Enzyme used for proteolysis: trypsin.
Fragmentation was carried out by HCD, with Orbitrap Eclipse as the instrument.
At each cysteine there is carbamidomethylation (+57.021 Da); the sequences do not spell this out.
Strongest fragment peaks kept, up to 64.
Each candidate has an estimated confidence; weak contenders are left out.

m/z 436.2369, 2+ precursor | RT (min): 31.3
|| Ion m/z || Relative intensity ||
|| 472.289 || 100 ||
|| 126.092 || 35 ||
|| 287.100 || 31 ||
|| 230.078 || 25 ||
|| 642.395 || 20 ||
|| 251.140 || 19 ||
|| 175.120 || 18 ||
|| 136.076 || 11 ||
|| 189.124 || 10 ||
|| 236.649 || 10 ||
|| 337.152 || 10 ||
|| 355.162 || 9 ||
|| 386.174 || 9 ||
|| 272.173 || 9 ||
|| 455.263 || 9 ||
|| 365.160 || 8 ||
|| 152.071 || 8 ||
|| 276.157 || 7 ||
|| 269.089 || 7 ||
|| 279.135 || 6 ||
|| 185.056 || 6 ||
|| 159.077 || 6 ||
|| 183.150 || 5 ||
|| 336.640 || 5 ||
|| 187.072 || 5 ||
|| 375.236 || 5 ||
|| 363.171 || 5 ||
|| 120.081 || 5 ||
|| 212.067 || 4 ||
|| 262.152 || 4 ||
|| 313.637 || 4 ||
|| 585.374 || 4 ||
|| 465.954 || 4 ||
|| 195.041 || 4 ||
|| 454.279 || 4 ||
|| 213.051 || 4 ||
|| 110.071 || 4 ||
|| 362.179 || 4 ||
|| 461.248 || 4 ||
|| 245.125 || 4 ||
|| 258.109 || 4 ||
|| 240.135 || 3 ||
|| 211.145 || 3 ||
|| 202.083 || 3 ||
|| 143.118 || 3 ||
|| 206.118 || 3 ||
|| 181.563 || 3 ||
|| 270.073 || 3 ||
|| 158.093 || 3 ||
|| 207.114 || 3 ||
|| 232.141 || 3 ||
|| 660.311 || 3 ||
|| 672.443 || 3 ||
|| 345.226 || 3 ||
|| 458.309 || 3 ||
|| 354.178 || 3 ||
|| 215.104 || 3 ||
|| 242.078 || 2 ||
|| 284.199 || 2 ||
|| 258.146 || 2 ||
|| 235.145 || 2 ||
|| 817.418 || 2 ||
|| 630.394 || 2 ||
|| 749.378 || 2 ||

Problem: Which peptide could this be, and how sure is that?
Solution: DNGLPLSR 0.99

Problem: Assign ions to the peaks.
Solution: {"175.120": "y1", "262.152": "y2", "375.236": "y3", "472.289": "y4", "236.649": "y4(2+)", "585.374": "y5", "642.395": "y6", "230.078": "b2", "287.100": "b3", "158.093": "y1-NH3", "245.125": "y2-NH3", "454.279": "y4-H2O", "455.263": "y4-NH3", "212.067": "b2-H2O", "213.051": "b2-NH3", "269.089": "b3-H2O", "270.073": "b3-NH3", "202.083": "a2", "183.150": "LP-CO internal", "211.145": "LP internal"}

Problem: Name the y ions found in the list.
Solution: y1, y2, y3, y4, y5 and y6.

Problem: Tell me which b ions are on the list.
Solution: b2 and b3.